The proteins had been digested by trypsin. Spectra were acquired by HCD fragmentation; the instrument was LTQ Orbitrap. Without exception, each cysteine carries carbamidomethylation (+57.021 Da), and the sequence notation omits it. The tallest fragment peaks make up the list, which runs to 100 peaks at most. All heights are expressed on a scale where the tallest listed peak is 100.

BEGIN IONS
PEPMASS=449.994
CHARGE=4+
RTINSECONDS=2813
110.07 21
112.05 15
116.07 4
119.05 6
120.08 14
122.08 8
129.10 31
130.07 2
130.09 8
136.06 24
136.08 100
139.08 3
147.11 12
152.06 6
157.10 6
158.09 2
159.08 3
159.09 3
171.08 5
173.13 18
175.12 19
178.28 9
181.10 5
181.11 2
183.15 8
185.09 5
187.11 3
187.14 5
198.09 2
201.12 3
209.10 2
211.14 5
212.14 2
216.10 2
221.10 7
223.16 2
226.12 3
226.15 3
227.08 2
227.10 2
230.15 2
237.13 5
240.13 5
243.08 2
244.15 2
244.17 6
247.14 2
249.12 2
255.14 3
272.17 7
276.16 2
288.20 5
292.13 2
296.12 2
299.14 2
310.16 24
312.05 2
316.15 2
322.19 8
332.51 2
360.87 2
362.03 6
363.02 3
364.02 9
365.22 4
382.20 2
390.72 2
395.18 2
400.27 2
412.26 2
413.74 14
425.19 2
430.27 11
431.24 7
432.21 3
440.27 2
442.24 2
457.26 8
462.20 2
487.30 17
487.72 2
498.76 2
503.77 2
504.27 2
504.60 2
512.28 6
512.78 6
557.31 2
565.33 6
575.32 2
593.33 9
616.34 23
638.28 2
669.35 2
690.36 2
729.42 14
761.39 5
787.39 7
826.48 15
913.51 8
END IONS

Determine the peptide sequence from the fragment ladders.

The precursor appears at m/z 449.994 with charge 4+; its neutral mass is 1795.947 Da.

The y series is read from the C-terminus and starts from water plus a proton (19.018):
y1 175.12: +156.10 = R
y2 272.17: +97.05 = P
y3 400.27: +128.10 = K
y4 487.30: +87.03 = S
y5 616.34: +129.04 = E
y6 729.42: +113.08 = L/I
y7 826.48: +97.06 = P
y8 913.51: +87.03 = S
Difference between MH+ and the last y ion: 883.44 = unidentified residues

In the b series, reading runs from the N-terminus and begins at a proton (1.007):
b2 230.15: +229.14 = possibly K + T (order not shown)
b4 430.27: +200.12 = possibly L/I + S, or T + V (order not shown)
b5 593.33: +163.06 = Y

From b 593.33, y 913.51 and the neutral mass: 291.12 = possibly Q + Y (order not shown)

What the steps support is <229.14><200.12>Y<291.12>SPLESKPR; they leave the rest open. Each L may be isoleucine.

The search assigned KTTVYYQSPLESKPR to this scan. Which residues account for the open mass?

The gap of 229.14 is KT, calculated 229.143.
The gap of 200.12 is TV, calculated 200.116.
The gap of 291.12 is YQ, calculated 291.122.
Calculated mass 1795.947 Da; observed 1795.947 Da.

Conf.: 99%
What each peak is:
imm Y: 136.08
b3-H2O++: 157.10
y1-NH3: 158.09
int. TV-CO: 173.13
y1: 175.12
int. PL-CO: 183.15
int. SP: 185.09
int. QS-H2O: 198.09
int. TV: 201.12
int. PL: 211.14
b2-H2O: 212.14
int. QS: 216.10
int. KP: 226.15
b2: 230.15
y4++: 244.15
y2-NH3: 255.14
y2: 272.17
y7+++: 276.16
int. YQ: 292.13
y6++: 365.22
y3: 400.27
b4-H2O: 412.26
y7++: 413.74
b4: 430.27
y8++: 457.26
y4: 487.30
y9-H2O++: 512.28
y9-NH3++: 512.78
a5: 565.33
b5-H2O: 575.32
b5: 593.33
y5: 616.34
y6: 729.42
y7: 826.48
y8: 913.51